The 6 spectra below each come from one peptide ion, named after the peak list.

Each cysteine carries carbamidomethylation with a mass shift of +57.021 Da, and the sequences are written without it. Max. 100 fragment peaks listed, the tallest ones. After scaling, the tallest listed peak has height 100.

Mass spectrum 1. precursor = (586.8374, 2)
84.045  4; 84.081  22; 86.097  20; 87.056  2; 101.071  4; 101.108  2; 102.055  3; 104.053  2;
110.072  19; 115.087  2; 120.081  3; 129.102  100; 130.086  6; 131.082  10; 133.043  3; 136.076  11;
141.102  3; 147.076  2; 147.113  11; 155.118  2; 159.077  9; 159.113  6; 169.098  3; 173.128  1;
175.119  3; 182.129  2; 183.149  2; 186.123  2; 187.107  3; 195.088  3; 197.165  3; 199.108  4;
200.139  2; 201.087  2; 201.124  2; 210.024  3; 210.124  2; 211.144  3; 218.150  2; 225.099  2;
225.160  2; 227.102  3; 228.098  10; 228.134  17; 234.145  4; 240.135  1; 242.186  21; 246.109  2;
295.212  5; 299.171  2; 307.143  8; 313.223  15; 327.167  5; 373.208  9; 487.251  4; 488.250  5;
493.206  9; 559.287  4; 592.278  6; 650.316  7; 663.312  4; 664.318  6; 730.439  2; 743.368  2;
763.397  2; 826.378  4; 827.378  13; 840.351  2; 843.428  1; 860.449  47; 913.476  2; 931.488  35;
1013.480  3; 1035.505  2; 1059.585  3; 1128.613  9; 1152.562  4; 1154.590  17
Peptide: LKAPIYNPEK
Confidence: 99%
Intensity explained: 58%
Taxon: Nematostella vectensis
Residues the ladder does not order: P8-E9
What each peak is: 147.113 [y1]; 373.208 [y3]; 487.251 [y4]; 650.316 [y5]; 763.397 [y6]; 860.449 [y7]; 931.488 [y8]; 1059.585 [y9]; 242.186 [b2]; 313.223 [b3]; 129.102 [y1-H2O]; 130.086 [y1-NH3]; 843.428 [y7-NH3]; 913.476 [y8-H2O]; 225.160 [b2-NH3]; 295.212 [b3-H2O]; 488.250 [int. PIYN]; 84.045 [E-H2O immonium]; 84.081 [K-NH3 immonium]; 86.097 [L/I immonium]; 87.056 [N immonium]; 101.108 [K immonium]; 102.055 [E immonium]; 136.076 [Y immonium]

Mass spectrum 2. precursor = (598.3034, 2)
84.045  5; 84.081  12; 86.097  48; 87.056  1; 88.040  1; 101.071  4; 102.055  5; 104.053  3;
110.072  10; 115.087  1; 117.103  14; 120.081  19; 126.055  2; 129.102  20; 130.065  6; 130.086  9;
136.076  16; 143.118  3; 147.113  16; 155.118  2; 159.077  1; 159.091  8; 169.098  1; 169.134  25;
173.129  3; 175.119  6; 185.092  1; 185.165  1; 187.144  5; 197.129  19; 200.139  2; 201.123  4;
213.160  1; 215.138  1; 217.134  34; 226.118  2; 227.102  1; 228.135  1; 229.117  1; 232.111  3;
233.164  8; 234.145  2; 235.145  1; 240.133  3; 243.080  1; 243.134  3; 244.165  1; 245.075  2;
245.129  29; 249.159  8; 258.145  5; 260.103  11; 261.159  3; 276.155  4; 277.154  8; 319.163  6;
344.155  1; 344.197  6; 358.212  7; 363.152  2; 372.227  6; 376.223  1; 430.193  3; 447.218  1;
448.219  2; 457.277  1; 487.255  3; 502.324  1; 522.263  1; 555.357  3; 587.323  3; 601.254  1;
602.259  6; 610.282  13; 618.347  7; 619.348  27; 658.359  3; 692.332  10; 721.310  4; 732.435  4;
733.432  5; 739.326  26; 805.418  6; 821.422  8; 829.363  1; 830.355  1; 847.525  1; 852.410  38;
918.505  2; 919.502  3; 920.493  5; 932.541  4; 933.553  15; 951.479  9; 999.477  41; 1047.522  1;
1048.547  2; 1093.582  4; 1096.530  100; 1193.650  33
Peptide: VPFIEYQGDK
Confidence: 99%
Intensity explained: 63%
Taxon: Nematostella vectensis
Residues the ladder does not order: G8-D9
What each peak is: 147.113 [y1]; 319.163 [y3]; 447.218 [y4]; 610.282 [y5]; 739.326 [y6]; 852.410 [y7]; 999.477 [y8]; 1096.530 [y9]; 197.129 [b2]; 344.197 [b3]; 457.277 [b4]; 129.102 [y1-H2O]; 130.086 [y1-NH3]; 430.193 [y4-NH3]; 721.310 [y6-H2O]; 169.134 [a2]; 215.138 [int. IE-CO]; 217.134 [int. PF-CO]; 233.164 [int. FI-CO]; 243.134 [int. IE]; 245.129 [int. PF]; 261.159 [int. FI]; 358.212 [int. PFI]; 487.255 [int. PFIE]; 84.045 [E-H2O immonium]; 84.081 [K-NH3 immonium]; 86.097 [L/I immonium]; 88.040 [D immonium]; 101.071 [Q immonium]; 102.055 [E immonium]; 120.081 [F immonium]; 136.076 [Y immonium]

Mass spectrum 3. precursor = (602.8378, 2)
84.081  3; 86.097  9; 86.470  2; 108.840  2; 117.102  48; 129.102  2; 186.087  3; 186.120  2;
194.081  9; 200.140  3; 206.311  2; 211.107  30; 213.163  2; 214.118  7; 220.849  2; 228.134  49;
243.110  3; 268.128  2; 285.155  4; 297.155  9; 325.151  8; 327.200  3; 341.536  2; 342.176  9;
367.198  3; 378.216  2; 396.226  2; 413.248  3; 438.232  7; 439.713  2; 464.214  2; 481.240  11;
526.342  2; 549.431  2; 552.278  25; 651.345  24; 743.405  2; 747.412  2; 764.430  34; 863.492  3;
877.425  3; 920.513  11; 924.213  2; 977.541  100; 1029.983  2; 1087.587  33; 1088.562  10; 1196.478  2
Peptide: VQGGVIVANGYK
Confidence: 99%
Intensity explained: 72%
Taxon: Nematostella vectensis
Residues the ladder does not order: V1-Q2, G10-K12
What each peak is: 367.198 [y3]; 481.240 [y4]; 552.278 [y5]; 651.345 [y6]; 764.430 [y7]; 863.492 [y8]; 920.513 [y9]; 977.541 [y10]; 228.134 [b2]; 285.155 [b3]; 342.176 [b4]; 129.102 [y1-H2O]; 464.214 [y4-NH3]; 747.412 [y7-NH3]; 1088.562 [y11-NH3]; 211.107 [b2-NH3]; 268.128 [b3-NH3]; 325.151 [b4-NH3]; 200.140 [a2]; 186.087 [int. QG]; 214.118 [int. GGV]; 243.110 [int. QGG]; 327.200 [int. GGVI]; 84.081 [K-NH3 immonium]; 86.097 [L/I immonium]

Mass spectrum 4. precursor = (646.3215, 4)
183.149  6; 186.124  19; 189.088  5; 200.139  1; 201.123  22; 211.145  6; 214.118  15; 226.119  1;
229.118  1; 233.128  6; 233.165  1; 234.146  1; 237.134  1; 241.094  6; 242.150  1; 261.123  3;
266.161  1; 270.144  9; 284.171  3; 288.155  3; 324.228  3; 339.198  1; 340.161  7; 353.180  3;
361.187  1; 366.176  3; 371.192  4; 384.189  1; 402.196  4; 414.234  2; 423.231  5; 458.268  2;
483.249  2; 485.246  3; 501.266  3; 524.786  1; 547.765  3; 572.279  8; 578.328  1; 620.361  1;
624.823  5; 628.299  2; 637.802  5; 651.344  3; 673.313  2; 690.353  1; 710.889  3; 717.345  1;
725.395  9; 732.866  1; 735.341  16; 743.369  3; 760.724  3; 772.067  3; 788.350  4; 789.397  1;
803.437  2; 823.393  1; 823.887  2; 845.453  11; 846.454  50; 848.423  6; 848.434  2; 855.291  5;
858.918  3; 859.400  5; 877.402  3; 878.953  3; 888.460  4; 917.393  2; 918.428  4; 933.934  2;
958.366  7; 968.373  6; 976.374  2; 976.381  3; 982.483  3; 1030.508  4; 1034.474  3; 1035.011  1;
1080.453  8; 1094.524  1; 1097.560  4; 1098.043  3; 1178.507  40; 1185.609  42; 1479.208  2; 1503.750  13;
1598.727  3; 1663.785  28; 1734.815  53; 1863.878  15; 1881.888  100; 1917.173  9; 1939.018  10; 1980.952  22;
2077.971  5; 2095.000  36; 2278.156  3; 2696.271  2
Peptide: SLSTVNVFACSDRPTVIYSSNHK
Confidence: 99%
Intensity explained: 46%
Taxon: Nematostella vectensis
Residues the ladder does not order: S1-L2, T4-V5, F8-A9, S11-D12, R13-V16, S20-N21, H22-K23
What each peak is: 284.171 [y2]; 485.246 [y4]; 572.279 [y5]; 735.341 [y6]; 848.423 [y7]; 651.344 [y11++]; 1503.750 [y13]; 1663.785 [y14]; 1881.888 [y16]; 1980.952 [y17]; 2095.000 [y18]; 201.123 [b2]; 288.155 [b3]; 266.161 [y2-H2O]; 743.369 [y13-H2O++]; 823.393 [y14-H2O++]; 823.887 [y14-NH3++]; 1863.878 [y16-H2O]; 2077.971 [y18-NH3]; 270.144 [b3-H2O]; 371.192 [b4-H2O]; 858.918 [b16-H2O++]; 186.124 [int. VN-CO]; 189.088 [int. ST]; 214.118 [int. VN]; 361.187 [int. NVF]; 402.196 [int. STVN]; 414.234 [int. TVNV]

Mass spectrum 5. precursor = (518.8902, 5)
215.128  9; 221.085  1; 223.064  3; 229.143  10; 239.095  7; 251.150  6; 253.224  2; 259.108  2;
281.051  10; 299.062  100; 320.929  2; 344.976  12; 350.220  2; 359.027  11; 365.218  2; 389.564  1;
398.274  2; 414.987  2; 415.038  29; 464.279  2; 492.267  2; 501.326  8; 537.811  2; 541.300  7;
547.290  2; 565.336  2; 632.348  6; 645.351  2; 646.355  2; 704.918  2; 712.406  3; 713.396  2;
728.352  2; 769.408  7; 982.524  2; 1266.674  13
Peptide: LHVKPSISTFTLGQVNVHNPFVR
Confidence: 90%
Intensity explained: 15%
Taxon: Nematostella vectensis
Residues the ladder does not order: L1-H2, K4-L12, G13-Q14, N16-V17, N19-R23
What each peak is: 632.348 [y5]; 769.408 [y6]; 982.524 [y8]; 541.300 [y9++]; 1266.674 [y11]; 251.150 [b2]; 350.220 [b3]

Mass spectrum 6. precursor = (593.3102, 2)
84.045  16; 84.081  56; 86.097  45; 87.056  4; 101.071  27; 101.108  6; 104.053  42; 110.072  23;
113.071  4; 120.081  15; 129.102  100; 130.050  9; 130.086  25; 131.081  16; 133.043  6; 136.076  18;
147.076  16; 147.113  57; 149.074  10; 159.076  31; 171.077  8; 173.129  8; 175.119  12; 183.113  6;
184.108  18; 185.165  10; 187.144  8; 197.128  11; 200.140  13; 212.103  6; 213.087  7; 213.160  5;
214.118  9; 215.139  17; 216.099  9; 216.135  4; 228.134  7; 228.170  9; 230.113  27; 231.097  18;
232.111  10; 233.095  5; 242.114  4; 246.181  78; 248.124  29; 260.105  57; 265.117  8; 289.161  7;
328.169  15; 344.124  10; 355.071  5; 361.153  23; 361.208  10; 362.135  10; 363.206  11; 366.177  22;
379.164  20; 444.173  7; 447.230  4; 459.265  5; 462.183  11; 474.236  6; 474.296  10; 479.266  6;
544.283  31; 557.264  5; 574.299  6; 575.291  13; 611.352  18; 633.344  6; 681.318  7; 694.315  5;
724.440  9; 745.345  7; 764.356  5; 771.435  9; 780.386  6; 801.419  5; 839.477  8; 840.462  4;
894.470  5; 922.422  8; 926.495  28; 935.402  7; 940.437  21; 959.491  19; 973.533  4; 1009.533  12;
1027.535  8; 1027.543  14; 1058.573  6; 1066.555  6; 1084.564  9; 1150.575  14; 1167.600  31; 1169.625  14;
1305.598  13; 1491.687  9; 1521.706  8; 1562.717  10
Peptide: TGTSDIHLDVK
Confidence: 99%
Intensity explained: 43%
Residues the ladder does not order: S4-D5
What each peak is: 147.113 [y1]; 246.181 [y2]; 361.208 [y3]; 474.296 [y4]; 611.352 [y5]; 724.440 [y6]; 926.495 [y8]; 1027.543 [y9]; 1084.564 [y10]; 159.076 [b2]; 462.183 [b5]; 940.437 [b9]; 129.102 [y1-H2O]; 130.086 [y1-NH3]; 228.170 [y2-H2O]; 1009.533 [y9-H2O]; 1066.555 [y10-H2O]; 242.114 [b3-H2O]; 444.173 [b5-H2O]; 694.315 [b7-H2O]; 922.422 [b9-H2O]; 131.081 [a2]; 366.177 [int. DIH]; 84.081 [K-NH3 immonium]; 86.097 [L/I immonium]; 101.108 [K immonium]; 110.072 [H immonium]

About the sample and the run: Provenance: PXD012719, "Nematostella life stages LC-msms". Taxonomy: Nematostella vectensis. Enzyme: trypsin. Spectrometer: Q Exactive. Fragment m/z values are singly charged equivalents where a charge could be assigned, and as recorded otherwise.